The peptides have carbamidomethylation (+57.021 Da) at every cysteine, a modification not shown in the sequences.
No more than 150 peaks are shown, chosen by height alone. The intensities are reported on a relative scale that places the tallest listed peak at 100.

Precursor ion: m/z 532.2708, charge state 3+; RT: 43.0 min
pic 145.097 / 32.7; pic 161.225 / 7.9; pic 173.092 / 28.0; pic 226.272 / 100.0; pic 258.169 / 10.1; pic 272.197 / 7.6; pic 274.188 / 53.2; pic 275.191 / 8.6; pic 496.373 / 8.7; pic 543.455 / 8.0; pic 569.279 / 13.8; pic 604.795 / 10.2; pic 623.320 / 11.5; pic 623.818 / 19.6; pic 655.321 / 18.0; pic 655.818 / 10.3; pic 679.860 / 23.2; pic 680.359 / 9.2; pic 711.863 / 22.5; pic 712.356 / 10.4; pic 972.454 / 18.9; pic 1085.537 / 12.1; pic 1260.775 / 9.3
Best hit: TALTAARPNYM[+15.9949]DVR
Confidence: 0.90
Modified residues: oxidation on M11
Cleavages seen: 5 of 13
Protein: Uncharacterized protein (CHLRE_12g546600v5, A8IYA1)
Position in protein: 312-325
Organism: Chlamydomonas reinhardtii
Observed mass: 1593.791 Da
Order taken from the database: T1-A2, A6-D12, V13-R14
Ion assignments:
145.10,a2
173.09,b2
274.19,y2
275.19,y2 isotope
569.28,y9^2
604.80,y10^2
623.32,y11-CH4SO^2
655.32,y11^2
655.82,y11^2 isotope
679.86,y12-CH4SO^2
680.36,y12-CH4SO^2 isotope
711.86,y12^2

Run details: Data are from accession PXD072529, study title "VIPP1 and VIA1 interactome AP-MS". The study covers Synechocystis sp. PCC 6803 and Chlamydomonas reinhardtii. Experimental condition: extract: co-immunoprecipitation eluate, in-gel trypsin digest. Cleavage enzyme: trypsin. Method used for fragmentation: HCD.